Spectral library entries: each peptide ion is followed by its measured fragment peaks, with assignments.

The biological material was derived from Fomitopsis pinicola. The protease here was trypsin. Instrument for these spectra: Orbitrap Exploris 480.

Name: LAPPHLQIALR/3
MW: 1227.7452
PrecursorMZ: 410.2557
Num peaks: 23
120.082 37
141.102 10
157.133 41 a2
174.580 8
174.604 8
175.118 18 y1
182.623 8
185.128 18 b2
226.540 100
226.572 29
235.118 9 int. PH
251.150 13 int. HL
264.654 8
349.659 7
369.877 10
371.584 9
425.767 16 y7++
474.290 42 y8++
522.821 36 y9++
600.388 24 y5
697.892 9
713.469 26 y6
947.580 18 y8
Est. probability: 0.99